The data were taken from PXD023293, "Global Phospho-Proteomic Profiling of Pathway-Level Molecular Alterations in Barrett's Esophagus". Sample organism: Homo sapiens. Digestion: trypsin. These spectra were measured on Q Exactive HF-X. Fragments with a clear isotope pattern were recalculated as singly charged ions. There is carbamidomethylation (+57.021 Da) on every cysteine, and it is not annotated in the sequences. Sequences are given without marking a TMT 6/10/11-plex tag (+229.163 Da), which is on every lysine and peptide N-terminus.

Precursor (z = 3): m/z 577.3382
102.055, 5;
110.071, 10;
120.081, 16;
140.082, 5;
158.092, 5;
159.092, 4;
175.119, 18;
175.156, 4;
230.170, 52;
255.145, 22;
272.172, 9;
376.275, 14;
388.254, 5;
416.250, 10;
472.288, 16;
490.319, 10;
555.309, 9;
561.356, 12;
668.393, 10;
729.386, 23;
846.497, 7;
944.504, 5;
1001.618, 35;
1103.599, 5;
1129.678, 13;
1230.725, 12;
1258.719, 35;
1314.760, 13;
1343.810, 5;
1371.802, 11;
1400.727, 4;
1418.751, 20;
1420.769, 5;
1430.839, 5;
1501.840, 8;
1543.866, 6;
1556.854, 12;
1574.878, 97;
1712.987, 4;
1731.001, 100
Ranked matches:
  WLKDQELSPR - high, 99%
Molecular formula: C73[13C]8H130N18[15N]2O21; Mass error: -0.0 ppm; Intensity explained: 44%; Bond coverage: 7 of 9; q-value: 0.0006; Neutral mass: 1728.993 Da; Order not shown by the fragments: L2-D4
Labelled peaks: cleaved tag 230.170; b6 1258.719; b4 1001.618; y6 729.386; y2-NH3 255.145; y1 175.119; y4 472.288; y9 1314.760; b5 1129.678; a6 1230.725; b7 1371.802; b1 416.250; y2 272.172; a7 1343.810; immonium E 102.055; y1-NH3 158.092; a1 388.254; immonium W 159.092